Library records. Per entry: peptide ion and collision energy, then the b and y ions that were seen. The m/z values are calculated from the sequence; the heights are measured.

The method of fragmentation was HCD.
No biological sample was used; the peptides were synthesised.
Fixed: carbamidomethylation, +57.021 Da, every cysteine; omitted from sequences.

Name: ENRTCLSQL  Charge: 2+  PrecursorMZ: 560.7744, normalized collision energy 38
132.1019	44	y1+
244.0928	3	b2+
260.1605	12	y2+
331.1398	9	b5++
347.1925	4	y3+
387.6818	3	b6++
400.1939	28	b3+
431.1978	3	b7++
501.2416	20	b4+
661.2722	100	b5+
774.3563	40	b6+
861.3883	36	b7+
877.4560	4	y7+
989.4469	16	b8+

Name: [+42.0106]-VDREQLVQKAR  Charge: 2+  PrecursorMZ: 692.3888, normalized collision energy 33
175.1190	52	y1+
246.1561	5	y2+
257.1132	3	b2+
374.2510	7	y3+
413.2143	9	b3+
502.3096	9	y4+
542.2569	5	b4+
564.3358	100	y9++
601.3780	12	y5+
605.3329	19	b10++
621.8493	5	y10++
714.4621	9	y6+
783.3995	12	b6+
842.5207	12	y7+
882.4680	15	b7+
971.5632	16	y8+
1010.5266	13	b8+
1138.6215	10	b9+
1209.6586	16	b10+

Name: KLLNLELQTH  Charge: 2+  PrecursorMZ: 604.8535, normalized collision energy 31
156.0768	100	y1+
242.1863	11	b2+
257.1244	32	y2+
355.2704	9	b3+
356.2236	3	b6++
385.1830	11	y3+
484.2640	29	y8++
498.2671	17	y4+
582.3973	5	b5+
627.3097	14	y5+
711.4399	8	b6+
740.3937	15	y6+
824.5240	7	b7+
854.4366	25	y7+
952.5826	6	b8+
967.5208	53	y8+
1053.6302	15	b9+
1080.6047	13	y9+

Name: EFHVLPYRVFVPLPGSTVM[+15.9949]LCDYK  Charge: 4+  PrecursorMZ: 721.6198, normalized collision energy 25
147.1128	4	y1+
310.1761	11	y2+
414.1772	7	b3+
423.1802	4	y6++
425.2031	5	y3+
472.7144	8	y7++
495.6065	4	b12+++
513.2456	10	b4+
523.2383	4	y8++
565.6521	2	b14+++
566.7543	4	y9++
584.6592	3	b15+++
585.2337	11	y4+
626.3297	14	b5+
643.7914	89	y11++
644.8455	10	b10++
680.3753	2	b18+++
694.3797	79	b11++
698.3178	14	y5+
723.3824	3	b6+
742.9061	27	b12++
799.4481	100	b13++
845.3532	44	y6+
876.4852	10	b15++
920.0012	3	b16++
944.4216	17	y7+
970.5251	6	b17++
1020.0593	2	b18++
1045.4692	6	y8+
1093.5770	2	b19++
1132.5013	4	y9+
1189.5228	9	y10+
1286.5756	11	y11+
1387.7521	9	b11+

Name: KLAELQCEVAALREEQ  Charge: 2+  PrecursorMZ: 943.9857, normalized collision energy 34
147.0764	22	y1+
242.1863	22	b2+
313.2234	26	b3+
405.1616	3	y3+
442.2660	22	b4+
486.7446	1	b8++
536.2788	1	b9++
555.3501	27	b5+
561.2627	34	y4+
674.3468	32	y5+
683.4086	16	b6+
741.9085	5	b13++
745.3839	47	y6+
806.4298	4	b14++
816.4210	83	y7+
843.4393	5	b7+
870.9511	12	b15++
879.9382	10	y15++
915.4894	57	y8+
972.4819	13	b8+
1044.5320	43	y9+
1071.5503	8	b9+
1142.5874	8	b10+
1204.5626	100	y10+
1213.6245	5	b11+
1332.6212	57	y11+
1445.7053	29	y12+
1574.7479	6	y13+
1645.7850	5	y14+

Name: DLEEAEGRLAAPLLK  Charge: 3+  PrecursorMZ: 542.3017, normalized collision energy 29
147.1128	5	y1+
229.1183	14	b2+
260.1969	5	y2+
358.1609	3	b3+
469.8109	8	y9++
470.3337	5	y4+
534.3322	8	y10++
541.3708	2	y5+
569.8508	21	y11++
612.4079	1	y6+
634.3721	42	y12++
698.8934	100	y13++

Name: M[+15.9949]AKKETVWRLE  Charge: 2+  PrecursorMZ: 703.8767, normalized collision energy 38
148.0604	15	y1+
219.0798	20	b2+
261.1445	7	y2+
347.1747	4	b3+
353.1836	5	b6++
417.2456	11	y3+
475.2697	5	b4+
530.7929	8	y8++
573.8080	7	b9++
594.8404	19	y9++
603.3250	16	y4+
604.3123	5	b5+
630.3589	7	y10++
702.3933	20	y5+
803.4410	57	y6+
932.4836	100	y7+
1060.5786	81	y8+
1188.6736	17	y9+
1259.6929	4	b10+

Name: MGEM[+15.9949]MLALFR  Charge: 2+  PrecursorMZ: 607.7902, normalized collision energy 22
175.1190	28	y1+
189.0692	18	b2+
318.1118	32	b3+
322.1874	58	y2+
375.7202	1	y6++
435.2714	58	y3+
449.2379	18	y7++
465.1472	35	b4+
506.3085	100	y4+
513.7592	35	y8++
542.2699	38	y9++
596.1877	23	b5+
619.3926	70	y5+
709.2718	32	b6+
750.4331	52	y6+
780.3089	23	b7+
893.3929	22	b8+
897.4685	43	y7+
1026.5111	9	y8+
1040.4613	11	b9+
1083.5326	44	y9+